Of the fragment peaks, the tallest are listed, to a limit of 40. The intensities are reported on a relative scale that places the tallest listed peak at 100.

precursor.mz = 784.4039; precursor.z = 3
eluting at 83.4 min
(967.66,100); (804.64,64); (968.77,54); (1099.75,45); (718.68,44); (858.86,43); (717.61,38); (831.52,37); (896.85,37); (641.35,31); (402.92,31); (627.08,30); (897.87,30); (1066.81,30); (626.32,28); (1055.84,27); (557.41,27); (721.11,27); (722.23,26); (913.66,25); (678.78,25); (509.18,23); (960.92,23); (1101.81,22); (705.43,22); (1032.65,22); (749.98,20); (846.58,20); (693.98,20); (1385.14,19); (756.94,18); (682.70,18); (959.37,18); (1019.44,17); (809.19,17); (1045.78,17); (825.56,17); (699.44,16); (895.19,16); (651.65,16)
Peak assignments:
717.61 y6
804.64 y7 +S
402.92 y7 2+
967.66 y8 +Y
1066.81 y9 +V
627.08 y10 2+ +W
1019.44 y17 2+
913.66 b9
1099.75 b11 +SV
809.19 b15-H2O 2+
1045.78 b19 2+ or y18-H2O 2+
968.77 y8 M+1
Assignment: TAAAVRDLDSVWVYSPTKESR - 0.90
Molecular formula: C103H163N29O34
Mass error: -0.8 ppm
Bonds covered: 7 of 20
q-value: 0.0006
Species: Haloferax volcanii
Order not shown by the fragments: T1-A4, V5-D9, S10-V11, P16-R21

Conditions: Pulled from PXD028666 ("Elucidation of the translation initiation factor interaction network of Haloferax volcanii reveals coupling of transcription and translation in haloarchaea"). organism=Haloferax volcanii. Nickel-chelating Sepharose affinity eluates dialyzed, trypsin digested, C18 desalted; nanoLC on 50 cm C18 column, Orbitrap Velos Pro, data-dependent CID or HCD MS/MS; Proteome Discoverer SEQUEST search. Sample conditions: material: cytoplasmic extract, nickel affinity eluate; extract: His6-tag co-affinity isolation, tryptic digest. The peptides result from digestion with trypsin. These are CID spectra acquired on LTQ Orbitrap Velos. MS2 resolution: low (0.5 m/z tolerance).